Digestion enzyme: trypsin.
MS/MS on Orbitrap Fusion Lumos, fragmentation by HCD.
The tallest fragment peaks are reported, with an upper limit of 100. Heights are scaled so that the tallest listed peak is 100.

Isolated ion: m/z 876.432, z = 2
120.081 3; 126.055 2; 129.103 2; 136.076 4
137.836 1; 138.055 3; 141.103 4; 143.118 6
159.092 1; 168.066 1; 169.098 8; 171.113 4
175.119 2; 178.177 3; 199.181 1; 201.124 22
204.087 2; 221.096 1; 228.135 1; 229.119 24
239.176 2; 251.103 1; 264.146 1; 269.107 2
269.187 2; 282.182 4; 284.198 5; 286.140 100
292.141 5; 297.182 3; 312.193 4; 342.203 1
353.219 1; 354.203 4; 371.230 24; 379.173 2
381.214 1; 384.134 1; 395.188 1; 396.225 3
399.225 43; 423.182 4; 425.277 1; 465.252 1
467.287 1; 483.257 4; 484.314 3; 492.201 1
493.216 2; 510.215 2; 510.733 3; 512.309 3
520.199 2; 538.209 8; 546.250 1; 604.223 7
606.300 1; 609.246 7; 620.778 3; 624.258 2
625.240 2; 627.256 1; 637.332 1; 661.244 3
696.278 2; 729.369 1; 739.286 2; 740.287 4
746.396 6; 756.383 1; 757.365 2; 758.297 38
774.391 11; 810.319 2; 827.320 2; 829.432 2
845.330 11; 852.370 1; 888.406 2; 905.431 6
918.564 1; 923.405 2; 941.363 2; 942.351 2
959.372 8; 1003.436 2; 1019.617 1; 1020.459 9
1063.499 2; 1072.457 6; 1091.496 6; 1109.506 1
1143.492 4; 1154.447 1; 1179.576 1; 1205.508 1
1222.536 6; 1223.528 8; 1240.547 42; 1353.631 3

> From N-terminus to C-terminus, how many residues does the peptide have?
Length: 17 residues.

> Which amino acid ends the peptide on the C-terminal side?
Methionine, i.e. M.

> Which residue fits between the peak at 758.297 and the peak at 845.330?
Observed difference: 87.033. Matching residue: serine (S). Residue mass: 87.032.

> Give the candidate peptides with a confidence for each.
  DIGLIPAINSPGHMDAM - 0.99

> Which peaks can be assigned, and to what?
221.096 = y2, 604.223 = y5, 661.244 = y6, 758.297 = y7, 845.330 = y8, 959.372 = y9, 1072.457 = y10, 1143.492 = y11, 1240.547 = y12, 620.778 = y12²⁺, 1353.631 = y13, 229.119 = b2, 286.140 = b3, 399.225 = b4, 512.309 = b5, 740.287 = y7-H2O, 827.320 = y8-H2O, 941.363 = y9-H2O, 942.351 = y9-NH3, 1222.536 = y12-H2O, 1223.528 = y12-NH3, 381.214 = b4-H2O, 201.124 = a2, 371.230 = a4, 484.314 = a5, 141.103 = int PA-CO, 143.118 = int IG-CO, 169.098 = int PA, 171.113 = int IG, 228.135 = int IN, 269.107 = int HM, 282.182 = int IPA, 284.198 = int IGL, 292.141 = int PGH, 379.173 = int SPGH, 384.134 = int HMD, 396.225 = int PAIN, 423.182 = int PGHM, 483.257 = int PAINS, 538.209 = int PGHMD, 609.246 = int PGHMDA

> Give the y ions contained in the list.
y2, y5, y6, y7, y8, y9, y10, y11, y12 and y13.

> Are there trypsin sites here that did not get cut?
No, none.